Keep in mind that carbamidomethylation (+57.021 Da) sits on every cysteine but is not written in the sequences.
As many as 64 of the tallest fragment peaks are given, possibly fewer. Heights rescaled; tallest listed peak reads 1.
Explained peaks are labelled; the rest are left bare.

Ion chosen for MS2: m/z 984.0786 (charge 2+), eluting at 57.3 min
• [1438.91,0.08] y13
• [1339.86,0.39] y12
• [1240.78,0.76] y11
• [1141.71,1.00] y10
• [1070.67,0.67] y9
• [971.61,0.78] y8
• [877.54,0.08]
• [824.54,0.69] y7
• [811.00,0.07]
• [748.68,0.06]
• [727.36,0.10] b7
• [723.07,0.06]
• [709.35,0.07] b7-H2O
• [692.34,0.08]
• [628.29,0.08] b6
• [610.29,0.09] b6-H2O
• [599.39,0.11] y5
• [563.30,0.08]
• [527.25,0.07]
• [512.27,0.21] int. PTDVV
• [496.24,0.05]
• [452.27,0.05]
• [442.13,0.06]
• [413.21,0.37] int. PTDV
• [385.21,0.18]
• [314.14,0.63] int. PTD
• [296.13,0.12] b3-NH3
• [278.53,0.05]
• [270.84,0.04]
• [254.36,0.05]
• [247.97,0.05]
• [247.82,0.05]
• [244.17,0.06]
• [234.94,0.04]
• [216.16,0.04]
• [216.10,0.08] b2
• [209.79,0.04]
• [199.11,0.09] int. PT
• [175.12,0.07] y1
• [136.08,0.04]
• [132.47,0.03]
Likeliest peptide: TNPTDVVVAVFPKPLITR [90%]
Elemental formula: C91H151N23O25
Monoisotopic mass: 1966.1251 Da
Share of listed intensity explained: 83%
Protein match: Neuropilin-1 (NRP1, O14786)
Position in protein: 385-402
Organism: Homo sapiens
Measured neutral mass: 1966.143 Da
Order not fixed by the main ion series: T1-N2, P3-D5, P12-K13, P14-T17

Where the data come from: This sample is of Homo sapiens origin. Tandem mass spectra were obtained by HCD.